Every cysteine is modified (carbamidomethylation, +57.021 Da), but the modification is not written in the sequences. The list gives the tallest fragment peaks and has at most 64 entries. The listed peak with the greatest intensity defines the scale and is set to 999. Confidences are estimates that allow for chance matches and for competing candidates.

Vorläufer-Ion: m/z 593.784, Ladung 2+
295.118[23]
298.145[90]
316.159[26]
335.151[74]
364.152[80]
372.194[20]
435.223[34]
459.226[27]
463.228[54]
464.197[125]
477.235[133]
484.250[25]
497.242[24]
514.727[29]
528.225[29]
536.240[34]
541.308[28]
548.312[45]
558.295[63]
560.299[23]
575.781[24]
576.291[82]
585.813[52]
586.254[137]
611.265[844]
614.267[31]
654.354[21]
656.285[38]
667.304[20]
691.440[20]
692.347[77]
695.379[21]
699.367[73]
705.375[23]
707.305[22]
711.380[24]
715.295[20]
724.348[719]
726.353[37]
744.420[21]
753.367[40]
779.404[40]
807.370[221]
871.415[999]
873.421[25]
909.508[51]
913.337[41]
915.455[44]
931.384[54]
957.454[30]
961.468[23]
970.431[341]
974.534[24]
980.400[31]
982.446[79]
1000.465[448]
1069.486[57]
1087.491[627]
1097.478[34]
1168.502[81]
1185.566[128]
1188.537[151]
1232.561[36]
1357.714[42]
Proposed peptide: VSEFLFECR (prob. 99%)
Molecular formula: C53H79N13O16S | Calculated monoisotopic mass: 1185.5488 Da | Intensity explained: 63% | Cleavages seen: 7 of 8 | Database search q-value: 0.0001 | Precursor neutral mass: 1185.553 Da
Fragment matches: y6 871.415, y4 611.265, y5 724.348, y8 1087.491, y7 1000.465, int SEFL 477.235, y3 464.197, b3-H2O 298.145, int SEF 364.152, y7-H2O 982.446, y2 335.151, b5-H2O 558.295, y8-H2O 1069.486

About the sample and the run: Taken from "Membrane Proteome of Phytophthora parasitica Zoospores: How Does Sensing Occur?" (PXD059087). The biological source of the sample is Phytophthora nicotianae. Peptides were produced with trypsin as the protease. Source instrument: timsTOF Pro.